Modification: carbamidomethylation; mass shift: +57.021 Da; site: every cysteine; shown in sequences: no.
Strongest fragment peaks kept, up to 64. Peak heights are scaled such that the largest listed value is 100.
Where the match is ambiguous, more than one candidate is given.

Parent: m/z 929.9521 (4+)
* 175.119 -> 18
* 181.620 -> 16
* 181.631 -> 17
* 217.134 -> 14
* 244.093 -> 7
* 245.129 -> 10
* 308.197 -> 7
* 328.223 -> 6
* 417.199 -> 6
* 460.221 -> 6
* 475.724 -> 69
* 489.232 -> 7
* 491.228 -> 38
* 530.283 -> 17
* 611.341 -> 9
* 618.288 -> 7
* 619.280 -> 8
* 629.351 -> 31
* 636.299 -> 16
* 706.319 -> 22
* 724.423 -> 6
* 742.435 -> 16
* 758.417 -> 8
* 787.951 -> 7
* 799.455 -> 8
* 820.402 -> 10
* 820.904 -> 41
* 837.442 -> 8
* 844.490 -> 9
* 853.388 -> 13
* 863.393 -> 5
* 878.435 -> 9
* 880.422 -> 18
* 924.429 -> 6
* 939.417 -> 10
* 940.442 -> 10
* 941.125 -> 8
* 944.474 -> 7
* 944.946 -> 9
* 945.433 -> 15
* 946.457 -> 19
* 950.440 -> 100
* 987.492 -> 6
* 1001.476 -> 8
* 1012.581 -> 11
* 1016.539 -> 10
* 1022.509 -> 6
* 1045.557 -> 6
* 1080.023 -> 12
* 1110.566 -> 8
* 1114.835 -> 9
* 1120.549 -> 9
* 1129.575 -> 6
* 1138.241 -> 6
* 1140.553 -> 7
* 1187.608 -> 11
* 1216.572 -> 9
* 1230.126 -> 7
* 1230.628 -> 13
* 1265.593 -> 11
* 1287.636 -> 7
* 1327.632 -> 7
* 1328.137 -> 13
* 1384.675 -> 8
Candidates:
#1 SSSLNFPFPPLPAMTQLPGHSSDTSGLPFSQPSCK: fairly confident, 90%
PTMs: only the fixed ones | Formula: C165H250N42O52S2 | Theoretical neutral mass: 3715.7651 Da | Error: +3.8 ppm | Bond coverage: 12 of 34 | Source protein: Cyclin-T1 (Ccnt1, G3ILA5) | Position in protein: 600-634 | Species: Cricetulus griseus
Identified fragments: y4 (491.228) | y5 (619.280) | y6 (706.319) | y7 (853.388) | y8 (950.440) | y8++ (475.724) | y10 (1120.549) | y19++ (1001.476) | y24++ (1265.593) | y27+++ (946.457) | b5 (489.232) | b6 (636.299) | b8 (880.422) | b11 (1187.608) | b26++ (1327.632) | b3-H2O (244.093) | b6-H2O (618.288) | b8-NH3 (863.393) | FP-CO internal (217.134) | FP internal (245.129) | PPL internal (308.197) | PFSQ internal (460.221) | b26++ isotope (1328.137)

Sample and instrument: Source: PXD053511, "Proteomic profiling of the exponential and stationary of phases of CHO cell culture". The sample was taken from Cricetulus griseus. Sample details: strain: CHO-K1GS (non-antibody producing); material: cell pellet; medium: CD FortiCHO with 4 mM L-glutamine; treatment: cycloheximide before harvest; dose: 100 µg/ml for 5 min; time: 96 h (exponential phase). The peptides result from digestion with trypsin. For these measurements the instrument was Orbitrap Eclipse and fragmentation was done by HCD.